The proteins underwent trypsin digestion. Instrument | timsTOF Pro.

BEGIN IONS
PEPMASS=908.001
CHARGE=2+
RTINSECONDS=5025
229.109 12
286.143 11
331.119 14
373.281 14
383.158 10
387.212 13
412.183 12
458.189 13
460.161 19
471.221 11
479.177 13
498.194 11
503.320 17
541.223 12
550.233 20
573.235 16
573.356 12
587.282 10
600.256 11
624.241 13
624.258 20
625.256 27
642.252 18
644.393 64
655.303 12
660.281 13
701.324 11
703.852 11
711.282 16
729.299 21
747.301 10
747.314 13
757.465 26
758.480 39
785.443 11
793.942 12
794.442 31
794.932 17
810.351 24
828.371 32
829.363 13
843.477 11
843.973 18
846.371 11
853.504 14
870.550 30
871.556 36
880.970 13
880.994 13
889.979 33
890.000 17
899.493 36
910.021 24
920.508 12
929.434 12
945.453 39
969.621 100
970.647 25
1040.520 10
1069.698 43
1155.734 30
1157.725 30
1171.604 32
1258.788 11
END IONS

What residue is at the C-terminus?
Lysine [K].

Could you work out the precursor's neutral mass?
With 1.00728 as the proton mass, (m/z − 1.00728) × 2 = 1813.987 Da.

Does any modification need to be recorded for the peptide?
No reportable modification.

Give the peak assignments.
y3+ (373.281), y5+ (573.356), y6+ (644.393), y7+ (757.465), y8+ (870.550), y9+ (969.621), y11+ (1155.734), y16++ (793.942), y17++ (843.477), b3+ (286.143), b5+ (458.189), b7+ (660.281), b8+ (747.314), b9+ (846.371), b10+ (945.453), b12+ (1171.604), y16-NH3++ (785.443), b4-H2O+ (383.158), b6-H2O+ (541.223), b8-H2O+ (729.299), b9-H2O+ (828.371), b11-H2O+ (1040.520), precursor-NH3++ (899.493), y17++ isotope (843.973)

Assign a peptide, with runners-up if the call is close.
1) EVGDGTTSVVIIAAELLK: 99%

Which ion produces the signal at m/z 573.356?
m/z 573.356 is y5+: the last 5 residues (AELLK), charge 1+.